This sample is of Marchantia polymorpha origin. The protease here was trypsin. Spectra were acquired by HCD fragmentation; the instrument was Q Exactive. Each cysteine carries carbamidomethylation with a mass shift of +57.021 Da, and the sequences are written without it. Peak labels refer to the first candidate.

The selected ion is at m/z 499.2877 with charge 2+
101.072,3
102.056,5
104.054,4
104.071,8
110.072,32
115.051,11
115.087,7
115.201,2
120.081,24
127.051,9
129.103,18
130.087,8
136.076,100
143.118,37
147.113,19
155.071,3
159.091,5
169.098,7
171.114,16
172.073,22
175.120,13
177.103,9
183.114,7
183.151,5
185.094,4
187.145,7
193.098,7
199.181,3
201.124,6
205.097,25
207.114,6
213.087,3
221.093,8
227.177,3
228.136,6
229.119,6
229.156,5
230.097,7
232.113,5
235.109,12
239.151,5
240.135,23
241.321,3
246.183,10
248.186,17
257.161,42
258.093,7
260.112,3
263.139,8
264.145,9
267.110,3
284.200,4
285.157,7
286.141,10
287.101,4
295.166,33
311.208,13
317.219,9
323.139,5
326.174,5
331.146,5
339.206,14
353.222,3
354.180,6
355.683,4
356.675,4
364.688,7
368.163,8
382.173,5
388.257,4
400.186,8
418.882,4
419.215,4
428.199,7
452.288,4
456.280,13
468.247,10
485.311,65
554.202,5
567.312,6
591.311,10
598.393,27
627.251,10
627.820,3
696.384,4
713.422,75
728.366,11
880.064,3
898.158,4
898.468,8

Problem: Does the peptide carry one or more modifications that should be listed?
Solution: No modifications to list.

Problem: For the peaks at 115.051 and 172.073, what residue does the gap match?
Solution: Observed difference: 57.022. Matching residue: glycine (G). Residue mass: 57.021.

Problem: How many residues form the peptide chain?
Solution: Length: 11 residues.

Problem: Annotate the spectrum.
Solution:
y(1): 147.113
y(2): 246.183
y(3): 317.219
y(4): 388.257
y(5): 485.311
y(6): 598.393
y(7): 713.422
b(2): 115.051
b(3): 172.073
b(4): 285.157
b(5): 400.186
y(1)-H2O: 129.103
y(1)-NH3: 130.087
y(2)-NH3: 229.156
b(5)-H2O: 382.173
a(4): 257.161
internal GGL: 228.136
internal PAA: 240.135
internal GLD: 286.141
internal DLP: 326.174
internal PAAV: 339.206
internal LPAA: 353.222

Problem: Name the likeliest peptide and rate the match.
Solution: GGGLDLPAAVK (confidence 0.99)

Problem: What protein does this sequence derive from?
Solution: Protein kinase domain-containing protein (Mp_7g16360, A0AAF6C0B8), residues 496 to 506; number of other genes with the same peptide: 1.

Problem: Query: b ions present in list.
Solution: b2, b3, b4 and b5.

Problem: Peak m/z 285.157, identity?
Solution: The ion b(4) gives the peak at m/z 285.157; it corresponds to the first 4 residues (GGGL), charge 1+.